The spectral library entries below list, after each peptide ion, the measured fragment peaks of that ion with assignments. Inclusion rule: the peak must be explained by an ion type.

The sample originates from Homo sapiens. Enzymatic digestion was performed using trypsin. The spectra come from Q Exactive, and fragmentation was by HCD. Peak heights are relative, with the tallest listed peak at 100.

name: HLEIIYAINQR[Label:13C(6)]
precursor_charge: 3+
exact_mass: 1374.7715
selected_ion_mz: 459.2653
peakList:
  101.0711: 3  # immonium Q
  110.0718: 22  # immonium H
  136.0760: 100  # immonium Y
  157.1336: 8  # AI-CO internal
  164.1131: 2  # y1-NH3
  181.1393: 15  # y1
  185.1281: 3  # AI internal
  199.1804: 5  # II-CO internal
  207.1131: 8  # YA-CO internal
  223.1550: 11  # a2
  227.1751: 3  # II internal
  235.1089: 5  # YA internal
  243.1090: 4  # NQ internal
  243.1328: 3  # LE internal
  247.1451: 2  # b4^2
  251.1505: 27  # b2
  268.6659: 2  # y4^2
  292.1710: 4  # y2-NH3
  309.1983: 6  # y2
  362.1821: 18  # b3-H2O
  380.1933: 23  # b3
  385.7145: 2  # y6^2
  406.2156: 9  # y3-NH3
  423.2419: 41  # y3
  465.2842: 9  # a4
  475.2646: 2  # b4-H2O
  493.2774: 57  # b4
  519.2944: 3  # y4-NH3
  536.3254: 39  # y4
  578.3658: 7  # a5
  590.3298: 4  # y5-NH3
  606.3632: 31  # b5
  607.3632: 62  # y5
  753.3970: 2  # y6-NH3
  769.4287: 10  # b6
  770.4265: 38  # y6
Posterior probability: 99%

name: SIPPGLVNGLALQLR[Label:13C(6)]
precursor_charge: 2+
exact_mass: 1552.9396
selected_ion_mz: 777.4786
peakList:
  101.0714: 4  # immonium Q
  127.0869: 2  # PG-CO internal
  155.0814: 3  # PG internal
  171.1129: 1  # GL internal
  173.1289: 6  # a2
  181.1398: 3  # y1
  183.1494: 1  # IP-CO internal
  185.1656: 2  # LV-CO internal
  201.1236: 3  # b2
  211.1444: 2  # IP internal
  213.1607: 2  # LV internal
  242.1508: 1  # LQ internal
  252.1358: 2  # PPG internal
  268.1665: 3  # PGL internal
  365.2199: 3  # IPPG internal
  464.2881: 3  # PPGLV internal
  535.3641: 1  # y4
  606.4037: 3  # y5
  620.3843: 1  # y12-NH3^2
  628.8928: 9  # y12^2
  668.9130: 2  # y13-NH3^2
  677.4194: 100  # y13^2
  890.5535: 7  # y8
  989.6260: 5  # y9
  1159.7236: 4  # y11
  1256.7789: 8  # y12
  1353.8165: 3  # y13
Posterior probability: 99%

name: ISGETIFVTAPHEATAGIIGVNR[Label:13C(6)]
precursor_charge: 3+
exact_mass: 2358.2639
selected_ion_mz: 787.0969
peakList:
  110.0722: 11  # immonium H
  120.0812: 30  # immonium F
  145.0611: 8  # SG internal
  169.0972: 7  # AP internal
  173.1288: 45  # a2
  181.1389: 12  # y1
  183.1134: 7  # b2-H2O
  187.0721: 9  # GE internal
  187.1448: 14  # TI-CO internal
  197.1290: 9  # TI-H2O internal
  199.1813: 23  # II-CO internal
  201.1244: 36  # b2
  214.1189: 11  # VN internal
  215.1394: 17  # TI internal
  219.1496: 10  # FV-CO internal
  227.1761: 20  # II internal
  233.1653: 8  # IF-CO internal
  235.1194: 27  # PH internal
  240.1344: 21  # b3-H2O
  247.1438: 8  # FV internal
  258.1446: 7  # b3
  261.1582: 16  # IF internal
  274.1028: 25  # SGE internal
  288.1190: 13  # GET internal
  330.1798: 9  # FVT-H2O internal
  348.1925: 11  # FVT internal
  362.2084: 16  # TIF internal
  364.1633: 8  # PHE internal
  375.1532: 19  # SGET internal
  387.1882: 9  # b4
  451.2722: 19  # y4
  460.2396: 8  # a5
  470.2268: 34  # b5-H2O
  488.2348: 16  # b5
  564.3583: 11  # y5
  622.3444: 34  # y12^2
  670.8748: 59  # y13^2
  677.4420: 7  # y6
  706.3813: 15  # y14^2
  706.8889: 17  # y14^2 iso1
  734.4587: 18  # y7
  756.9119: 23  # y15^2
  805.4981: 17  # y8
  806.4514: 31  # y16^2
  879.9846: 57  # y17^2
  906.5396: 18  # y9
  936.5125: 18  # y18^2
  977.5920: 42  # y10
  987.0336: 14  # y19^2
  1080.0703: 18  # y21^2
  1081.5508: 10  # b22-NH3^2
  1089.6095: 7  # y11-NH3
  1106.6305: 30  # y11
  1123.5784: 19  # y22^2
  1243.6633: 16  # y12
  1340.7435: 100  # y13
  1411.7583: 17  # y14
  1512.8319: 26  # y15
  1758.9260: 8  # y17
Posterior probability: 99%

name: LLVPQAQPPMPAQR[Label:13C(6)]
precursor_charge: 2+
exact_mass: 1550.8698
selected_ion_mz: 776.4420
peakList:
  101.0716: 8  # immonium Q
  181.1375: 8  # y1
  199.1801: 24  # a2
  226.1187: 32  # PQ internal
  227.1756: 45  # b2
  297.1548: 15  # PQA internal
  425.2146: 35  # PQAQ internal
  605.3097: 10  # y11-NH3^2
  613.8211: 21  # y11^2
  705.3836: 16  # y6
  802.4344: 100  # y7
  930.4763: 12  # y8
  1001.5267: 20  # y9
  1226.6439: 41  # y11
Posterior probability: 99%

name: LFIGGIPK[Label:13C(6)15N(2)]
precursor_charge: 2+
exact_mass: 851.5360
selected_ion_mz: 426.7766
peakList:
  120.0811: 86  # immonium F
  137.1167: 10  # y1-H2O
  155.1275: 10  # y1
  228.1351: 9  # IGG internal
  233.1652: 66  # a2
  252.1801: 100  # y2
  261.1601: 24  # b2
  268.1636: 3  # GIP internal
  341.2164: 3  # IGGI internal
  365.2659: 3  # y3
  375.2037: 4  # FIGG internal
  422.2898: 3  # y4
  460.2921: 3  # a5
  479.3060: 22  # y5
  488.2833: 3  # b5
  592.3918: 35  # y6
  739.4609: 12  # y7
Posterior probability: 99%

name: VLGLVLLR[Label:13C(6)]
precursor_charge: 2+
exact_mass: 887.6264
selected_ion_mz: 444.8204
peakList:
  143.1181: 9  # LG-CO internal
  164.1133: 1  # y1-NH3
  171.1130: 3  # LG internal
  181.1393: 12  # y1
  185.1651: 55  # a2
  199.1797: 1  # LL-CO internal
  213.1600: 18  # b2
  227.1758: 1  # LL internal
  270.1815: 13  # b3
  277.1969: 4  # y2-NH3
  284.1982: 2  # LGL internal
  294.2234: 3  # y2
  355.2708: 3  # a4
  383.2646: 4  # b4
  390.2813: 4  # y3-NH3
  407.3085: 9  # y3
  506.3762: 16  # y4
  619.4601: 6  # y5
  659.4574: 1  # y6-NH3
  676.4820: 100  # y6
  789.5659: 19  # y7
Posterior probability: 99%